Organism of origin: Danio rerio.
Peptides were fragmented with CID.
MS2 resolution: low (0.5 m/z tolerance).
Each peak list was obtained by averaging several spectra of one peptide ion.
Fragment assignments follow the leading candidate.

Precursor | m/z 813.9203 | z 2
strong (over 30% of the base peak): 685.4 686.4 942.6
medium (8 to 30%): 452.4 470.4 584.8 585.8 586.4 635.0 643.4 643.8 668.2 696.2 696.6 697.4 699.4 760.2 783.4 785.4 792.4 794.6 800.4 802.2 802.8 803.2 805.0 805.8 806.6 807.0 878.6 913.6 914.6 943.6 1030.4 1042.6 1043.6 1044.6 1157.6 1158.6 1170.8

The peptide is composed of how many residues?
14 residues in total.

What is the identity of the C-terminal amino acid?
It is arginine (R).

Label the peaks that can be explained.
470.4 → y4
685.4 → y6 +SQ
800.4 → y7 +D
913.6 → y8 +L
1042.6 → y9 +E
1170.8 → y10 +K
643.4 → y11++ +D
942.6 → b8
1157.6 → b10 +SQ
452.4 → y4-H2O
805.0 → parent-H2O++
686.4 → y6 13C
914.6 → y8 13C
943.6 → b8 13C
1043.6 → y9 13C
1158.6 → b10 13C

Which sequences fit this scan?
1) VLEDKELDSQPTPR 99%

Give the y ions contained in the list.
y4, y6, y7, y8, y9, y10 and y11.